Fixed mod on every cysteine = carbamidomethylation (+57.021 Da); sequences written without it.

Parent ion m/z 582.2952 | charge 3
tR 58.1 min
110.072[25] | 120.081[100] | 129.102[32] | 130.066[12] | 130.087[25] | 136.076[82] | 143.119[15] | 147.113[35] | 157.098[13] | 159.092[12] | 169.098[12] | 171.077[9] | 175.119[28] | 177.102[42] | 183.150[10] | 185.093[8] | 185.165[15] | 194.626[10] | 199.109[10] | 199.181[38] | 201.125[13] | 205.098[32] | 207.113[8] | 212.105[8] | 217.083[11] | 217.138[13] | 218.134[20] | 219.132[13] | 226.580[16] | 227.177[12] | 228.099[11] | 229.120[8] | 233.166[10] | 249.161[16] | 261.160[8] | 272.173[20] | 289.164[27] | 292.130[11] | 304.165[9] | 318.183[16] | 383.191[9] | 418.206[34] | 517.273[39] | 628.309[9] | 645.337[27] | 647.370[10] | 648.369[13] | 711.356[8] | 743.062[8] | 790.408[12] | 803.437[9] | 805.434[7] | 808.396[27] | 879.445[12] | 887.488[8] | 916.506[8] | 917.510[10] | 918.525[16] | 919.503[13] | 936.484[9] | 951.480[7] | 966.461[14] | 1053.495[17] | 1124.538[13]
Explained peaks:
m/z 120.08: imm F
m/z 129.10: internal GV-CO
m/z 136.08: imm Y
m/z 157.10: internal GV
m/z 175.12: y_1
m/z 177.10: a_2
m/z 201.13: internal VE-CO
m/z 205.10: b_2
m/z 229.12: internal VE
m/z 233.17: internal FI-CO
m/z 261.16: internal FI
m/z 289.16: y_3
m/z 292.13: internal YQ
m/z 304.17: internal FGV
m/z 318.18: b_3
m/z 418.21: y_4
m/z 517.27: y_5
m/z 628.31: y_6-NH3
m/z 645.34: y_6
m/z 808.40: y_7
m/z 879.45: y_8
m/z 966.46: y_9
m/z 1053.50: y_10
m/z 1124.54: y_11
Possible sequences:
  GFIFGVASSAYQVEGGR | firm, 99%
Modified residues: none; Theoretical neutral mass: 1743.8580 Da; Error: +3.3 ppm; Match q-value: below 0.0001; Organism: Arabidopsis thaliana; Measured neutral mass: 1743.864 Da; Stretches of unproven order: G1-F2, F4-V6

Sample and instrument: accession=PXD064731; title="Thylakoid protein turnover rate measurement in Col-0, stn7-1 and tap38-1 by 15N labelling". This one is from Arabidopsis thaliana. Thylakoid proteins reduced (TCEP), alkylated (iodoacetamide), trypsin in-solution digest, C18 desalting; nano-LC (Ultimate 3000, PepMap C18) on Orbitrap Exploris 240 with a long acetonitrile gradient; 15N metabolic labelling for turnover. The sample: strain: Col-0; genotype: wild type; treatment: 15N metabolic labelling. The protease used was trypsin. Mass spectrometer Orbitrap Exploris 240, fragmentation HCD.